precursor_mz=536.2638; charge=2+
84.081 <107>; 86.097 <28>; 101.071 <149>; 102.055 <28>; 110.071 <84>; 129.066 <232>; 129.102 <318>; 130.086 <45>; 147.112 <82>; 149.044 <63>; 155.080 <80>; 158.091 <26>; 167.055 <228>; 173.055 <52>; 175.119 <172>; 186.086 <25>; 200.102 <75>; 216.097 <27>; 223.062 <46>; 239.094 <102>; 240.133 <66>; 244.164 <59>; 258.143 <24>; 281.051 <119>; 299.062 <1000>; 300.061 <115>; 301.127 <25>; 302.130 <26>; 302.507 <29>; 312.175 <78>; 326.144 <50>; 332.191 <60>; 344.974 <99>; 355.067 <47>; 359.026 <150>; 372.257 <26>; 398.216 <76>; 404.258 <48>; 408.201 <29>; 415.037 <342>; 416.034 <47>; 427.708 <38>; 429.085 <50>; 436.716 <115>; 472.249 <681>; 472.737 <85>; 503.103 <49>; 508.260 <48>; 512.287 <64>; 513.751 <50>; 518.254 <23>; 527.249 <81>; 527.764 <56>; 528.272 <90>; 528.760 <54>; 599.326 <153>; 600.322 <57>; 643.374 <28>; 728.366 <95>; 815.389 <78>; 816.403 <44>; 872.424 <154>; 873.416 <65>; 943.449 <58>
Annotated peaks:
86.097,imm L/I
101.071,a2
102.055,imm E
110.071,imm H
129.066,b2
158.091,y1-NH3
175.119,y1
200.102,b3
216.097,internal AGS
312.175,y2
326.144,b5-H2O
408.201,y7++
427.708,y8-H2O++
436.716,y8++
512.287,y4
527.249,p-H2O++
599.326,y5
728.366,y6
815.389,y7
872.424,y8
943.449,y9
Best match: GAAGSESSLHR [secure]
Monoisotopic mass: 1070.5105 Da
Species: Nasonia vitripennis
Observed mass: 1070.513 Da

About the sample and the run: The sample was prepared from Nasonia vitripennis. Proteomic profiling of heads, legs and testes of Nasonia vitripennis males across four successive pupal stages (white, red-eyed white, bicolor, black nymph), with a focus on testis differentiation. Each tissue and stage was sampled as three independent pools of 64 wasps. Digestion protease: trypsin. The mass spectrometer was Q Exactive HF.